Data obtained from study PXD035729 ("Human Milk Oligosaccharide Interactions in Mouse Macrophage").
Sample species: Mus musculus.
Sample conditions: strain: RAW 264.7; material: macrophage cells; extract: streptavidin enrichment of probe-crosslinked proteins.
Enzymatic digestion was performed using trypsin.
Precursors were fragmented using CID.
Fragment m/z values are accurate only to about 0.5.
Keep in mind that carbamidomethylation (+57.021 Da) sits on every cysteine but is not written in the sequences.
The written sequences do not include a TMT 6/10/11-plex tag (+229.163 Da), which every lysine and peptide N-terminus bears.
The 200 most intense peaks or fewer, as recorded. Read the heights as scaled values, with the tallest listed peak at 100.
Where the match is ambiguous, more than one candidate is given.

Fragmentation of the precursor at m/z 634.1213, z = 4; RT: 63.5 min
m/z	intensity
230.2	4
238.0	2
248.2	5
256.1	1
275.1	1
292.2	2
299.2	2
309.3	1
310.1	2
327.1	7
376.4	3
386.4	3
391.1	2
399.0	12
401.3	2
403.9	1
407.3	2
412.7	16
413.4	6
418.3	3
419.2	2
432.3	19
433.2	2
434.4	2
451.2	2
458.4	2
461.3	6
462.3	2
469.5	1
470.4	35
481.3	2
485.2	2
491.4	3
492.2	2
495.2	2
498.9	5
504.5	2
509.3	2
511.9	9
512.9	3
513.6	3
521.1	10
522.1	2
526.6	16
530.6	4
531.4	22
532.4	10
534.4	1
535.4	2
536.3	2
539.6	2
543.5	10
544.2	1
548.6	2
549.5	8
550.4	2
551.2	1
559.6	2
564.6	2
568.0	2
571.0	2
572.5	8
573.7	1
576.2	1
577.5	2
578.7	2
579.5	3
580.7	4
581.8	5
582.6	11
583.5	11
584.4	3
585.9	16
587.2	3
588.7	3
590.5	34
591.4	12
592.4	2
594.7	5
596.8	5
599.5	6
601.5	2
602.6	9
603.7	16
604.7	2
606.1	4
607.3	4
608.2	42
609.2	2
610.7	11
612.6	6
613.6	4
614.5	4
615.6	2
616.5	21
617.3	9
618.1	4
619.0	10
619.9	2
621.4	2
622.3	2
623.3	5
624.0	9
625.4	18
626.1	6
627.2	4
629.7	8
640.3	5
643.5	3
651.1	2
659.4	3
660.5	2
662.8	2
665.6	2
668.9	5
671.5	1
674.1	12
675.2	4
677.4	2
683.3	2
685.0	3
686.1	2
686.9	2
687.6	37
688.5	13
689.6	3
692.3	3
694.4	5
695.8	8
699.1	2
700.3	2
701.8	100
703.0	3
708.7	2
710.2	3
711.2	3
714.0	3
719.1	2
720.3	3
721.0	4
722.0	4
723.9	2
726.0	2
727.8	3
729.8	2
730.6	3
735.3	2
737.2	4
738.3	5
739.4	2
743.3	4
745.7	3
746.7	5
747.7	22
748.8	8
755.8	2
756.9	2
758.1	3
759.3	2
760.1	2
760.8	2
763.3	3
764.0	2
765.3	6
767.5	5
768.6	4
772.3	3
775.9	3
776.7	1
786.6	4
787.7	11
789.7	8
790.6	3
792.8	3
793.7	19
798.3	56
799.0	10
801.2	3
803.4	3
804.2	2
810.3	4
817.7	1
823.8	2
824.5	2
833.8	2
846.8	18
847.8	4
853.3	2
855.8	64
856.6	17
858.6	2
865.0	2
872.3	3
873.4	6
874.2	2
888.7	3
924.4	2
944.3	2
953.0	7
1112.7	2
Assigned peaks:
y3 +AAS 248.2
y5 +PS 432.3
y7 +VK 888.7
y9++ +TK 674.1
y10++ +F 747.7
y11++ +T 798.3
y12++ +D 855.8
y13+++ +H 616.5
b2 +ST 418.3
b3 +L 531.4
b5 +VG 687.6
b7++ +HD 470.4
b8++ +T 521.1
b12+++ 582.6
b13+++ +K 701.8
a4 602.6
y6 or y11-NH3++ 789.7
y5 iso1 433.2
b3 iso1 532.4
b5 iso1 688.5
Possible sequences:
* STLVGHDTFTKVKPSAAS, probability 0.99
Elemental formula: C105[13C]12H192N25[15N]3O33
Theoretical neutral mass: 2532.4520 Da
Mass error: +1.6 ppm
Bonds covered: 11 of 17
Protein's organism: Streptomyces avidinii
Measured neutral mass: 2532.456 Da
Residues the ladder does not order: S1-T2, V4-G5, T10-K11, P14-S15, A16-S18